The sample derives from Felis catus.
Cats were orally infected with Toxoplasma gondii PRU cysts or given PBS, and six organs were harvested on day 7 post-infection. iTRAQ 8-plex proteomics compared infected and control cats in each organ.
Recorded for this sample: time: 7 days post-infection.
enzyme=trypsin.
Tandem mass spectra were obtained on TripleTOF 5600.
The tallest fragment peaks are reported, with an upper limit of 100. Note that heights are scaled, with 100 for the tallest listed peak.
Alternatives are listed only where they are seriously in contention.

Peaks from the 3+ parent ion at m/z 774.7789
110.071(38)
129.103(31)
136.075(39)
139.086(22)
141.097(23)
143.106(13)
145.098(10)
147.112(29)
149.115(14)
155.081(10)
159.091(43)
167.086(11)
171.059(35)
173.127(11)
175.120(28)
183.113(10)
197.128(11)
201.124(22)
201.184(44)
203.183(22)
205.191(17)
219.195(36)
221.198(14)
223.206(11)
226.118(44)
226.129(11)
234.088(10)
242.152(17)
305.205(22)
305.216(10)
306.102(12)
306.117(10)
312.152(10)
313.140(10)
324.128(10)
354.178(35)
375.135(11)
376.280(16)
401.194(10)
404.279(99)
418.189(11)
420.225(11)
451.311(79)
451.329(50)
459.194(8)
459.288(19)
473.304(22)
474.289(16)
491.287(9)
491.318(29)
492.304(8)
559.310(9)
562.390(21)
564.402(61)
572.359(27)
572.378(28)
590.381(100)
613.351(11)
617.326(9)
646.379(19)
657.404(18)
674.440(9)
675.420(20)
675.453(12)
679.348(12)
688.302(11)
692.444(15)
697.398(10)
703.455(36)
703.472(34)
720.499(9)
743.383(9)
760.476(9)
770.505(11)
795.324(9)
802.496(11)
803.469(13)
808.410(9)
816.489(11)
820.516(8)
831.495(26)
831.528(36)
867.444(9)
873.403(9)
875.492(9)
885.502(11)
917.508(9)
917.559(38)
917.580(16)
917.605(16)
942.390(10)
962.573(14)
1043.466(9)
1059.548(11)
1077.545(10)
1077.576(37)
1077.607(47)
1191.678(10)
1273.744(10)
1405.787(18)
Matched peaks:
mz,ion
451.311,y1
564.402,y2
820.516,y4
917.580,y5
459.288,y5++
404.279,b1
491.318,b2
590.381,b3
703.472,b4
831.528,b5
962.573,b6
1077.607,b7
1405.787,b10
473.304,b2-H2O
572.378,b3-H2O
376.280,a1
562.390,a3
354.178,PQQ internal
375.135,QMD internal
305.216,intact tag
ID: [+304.2054]-VSVLQMDITNPQQIK[+304.2054]
Confidence: 99%
Alternative assignments: none found
Formula: C88[13C]14H176N26[15N]2O30S; Monoisotopic mass: 2321.3238 Da; Matched intensity: 34%; Backbone bonds with an ion: 11 of 14; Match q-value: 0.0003; Precursor neutral mass: 2321.315 Da; Order not fixed by the main ion series: I8-N10